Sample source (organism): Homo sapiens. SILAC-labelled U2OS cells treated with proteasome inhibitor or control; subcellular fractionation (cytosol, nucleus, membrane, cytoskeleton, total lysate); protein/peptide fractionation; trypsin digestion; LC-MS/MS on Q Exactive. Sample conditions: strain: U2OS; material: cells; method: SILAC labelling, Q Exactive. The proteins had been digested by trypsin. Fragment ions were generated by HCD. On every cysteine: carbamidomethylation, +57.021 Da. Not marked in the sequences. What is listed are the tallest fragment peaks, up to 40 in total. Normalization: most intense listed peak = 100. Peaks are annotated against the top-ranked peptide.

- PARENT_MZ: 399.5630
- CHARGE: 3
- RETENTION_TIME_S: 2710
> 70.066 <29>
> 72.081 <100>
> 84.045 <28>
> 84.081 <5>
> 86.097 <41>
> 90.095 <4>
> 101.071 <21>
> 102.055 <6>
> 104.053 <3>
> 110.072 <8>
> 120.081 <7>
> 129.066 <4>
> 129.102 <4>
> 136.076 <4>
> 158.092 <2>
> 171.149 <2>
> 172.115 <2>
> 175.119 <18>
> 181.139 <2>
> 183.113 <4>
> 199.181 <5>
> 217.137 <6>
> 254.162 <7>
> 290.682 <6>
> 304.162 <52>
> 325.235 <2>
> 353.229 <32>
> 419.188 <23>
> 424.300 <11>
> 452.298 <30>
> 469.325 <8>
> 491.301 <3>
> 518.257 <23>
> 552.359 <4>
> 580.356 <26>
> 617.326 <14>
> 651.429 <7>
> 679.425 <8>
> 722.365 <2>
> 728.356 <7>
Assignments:
imm P	70.07
imm V	72.08
imm E-H2O	84.05
imm Q	101.07
imm E	102.06
y1-NH3	158.09
y1	175.12
b2	254.16
b5^2	290.68
y2	304.16
a3	325.24
b3	353.23
y3	419.19
a4	424.30
b4	452.30
y4	518.26
a5	552.36
b5	580.36
y5	617.33
a6	651.43
b6	679.43
y6-NH3	728.36
Hits: {"RPVVQVVDER": 0.99}
Molecular formula: C51H89N17O16
Calculated monoisotopic mass: 1195.6673 Da
Share of listed intensity explained: 80%
Source protein: Kinesin-like protein KIF18B (KIF18B, Q86Y91)
Position in protein: 27-36
Protein's organism: Homo sapiens
Order not shown by the fragments: R1-P2